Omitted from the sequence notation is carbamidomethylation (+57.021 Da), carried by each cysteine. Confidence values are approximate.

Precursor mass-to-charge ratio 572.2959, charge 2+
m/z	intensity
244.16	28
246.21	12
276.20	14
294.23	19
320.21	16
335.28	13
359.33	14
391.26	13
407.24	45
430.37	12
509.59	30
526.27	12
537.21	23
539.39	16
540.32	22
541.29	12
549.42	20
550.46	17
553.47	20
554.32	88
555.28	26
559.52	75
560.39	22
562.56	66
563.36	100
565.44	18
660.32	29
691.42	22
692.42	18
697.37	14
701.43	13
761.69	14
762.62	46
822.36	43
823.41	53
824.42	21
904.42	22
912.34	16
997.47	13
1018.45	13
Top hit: [-17.0265]-QKDETEAVLK
Certainty: very strong
Lower-ranked matches: -
Mods: cyclisation to pyroglutamate on the N-terminus | Monoisotopic mass: 1142.5819 Da | Error: -4.1 ppm | Bonds covered: 6 of 9 | Residues whose order the peaks leave open: Q1-K2, D3-E4, V8-L9
Fragment assignments: 359.33 [y3]; 430.37 [y4]; 559.52 [y5]; 560.39 [y5 isotope]; 563.36 [parent-H2O^2+]; 660.32 [y6]; 697.37 [b6-NH3]; 904.42 [y8]; 997.47 [b9]

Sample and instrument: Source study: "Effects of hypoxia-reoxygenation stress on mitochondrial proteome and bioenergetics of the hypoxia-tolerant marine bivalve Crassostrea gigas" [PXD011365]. The sample comes from Magallana gigas. Experimental condition: material: gill mitochondria; extract: phosphoprotein-enriched mitochondrial proteins. Enzyme used for proteolysis: trypsin. The data were collected using CID fragmentation. Low-resolution MS/MS; allow 0.5 m/z on fragment masses.